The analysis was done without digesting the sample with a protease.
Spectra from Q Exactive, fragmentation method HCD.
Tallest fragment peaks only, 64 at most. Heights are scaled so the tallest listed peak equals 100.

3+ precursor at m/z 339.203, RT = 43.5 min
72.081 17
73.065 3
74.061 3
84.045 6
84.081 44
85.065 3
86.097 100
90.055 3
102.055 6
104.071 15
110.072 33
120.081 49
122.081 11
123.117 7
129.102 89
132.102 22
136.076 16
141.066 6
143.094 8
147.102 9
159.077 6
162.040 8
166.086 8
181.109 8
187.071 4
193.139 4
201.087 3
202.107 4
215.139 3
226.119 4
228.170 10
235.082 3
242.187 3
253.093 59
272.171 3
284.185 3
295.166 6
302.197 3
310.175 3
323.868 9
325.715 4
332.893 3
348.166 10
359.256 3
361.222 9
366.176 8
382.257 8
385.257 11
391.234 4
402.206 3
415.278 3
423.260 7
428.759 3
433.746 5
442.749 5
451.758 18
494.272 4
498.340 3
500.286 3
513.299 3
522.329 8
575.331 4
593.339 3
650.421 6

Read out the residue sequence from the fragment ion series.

Since the precursor at m/z 339.203 has charge 3+, its neutral mass is 1014.587 Da.

From a start of water plus a proton (19.018), the y ions read from the C-terminal end:
y1 132.102: +113.084 = L/I
y2 295.166: +163.064 = Y
y3 423.260: +128.094 = K
y4 522.329: +99.069 = V
y5 650.421: +128.092 = K
Step from the final y ion to the whole peptide (MH+): 365.17 = an unread stretch

b series from the N-terminal end, starting value H+ (1.007):
b2 253.093: +252.086 = a gap consistent with D + H
b3 366.176: +113.083 = L/I
b4 494.272: +128.096 = K
b5 593.339: +99.067 = V
(MH+ - H2O) less the final b ion: 404.24 = an unread stretch

That gives [252.086 Da]LKVKYL; these steps do not settle the rest. L = Leu or Ile.

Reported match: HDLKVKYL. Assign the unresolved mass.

252.086 = HD (calculated 252.086)
Its calculated mass is 1014.586 Da, and the precursor gives 1014.587.

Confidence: confident, 99%
Labelled peaks:
Imm-V	72.081
Imm-K-NH3	84.081
Imm-L/I	86.097
Imm-H	110.072
y1	132.102
Imm-Y	136.076
KV internal	228.170
b2-H2O	235.082
LK internal	242.187
b2	253.093
y2	295.166
y5++	325.715
b3-H2O	348.166
b6++	361.222
b3	366.176
y6++	382.257
VKY internal	391.234
y3	423.260
b7-H2O++	433.746
b7++	442.749
b4	494.272
y4	522.329
b5-H2O	575.331
b5	593.339
y5	650.421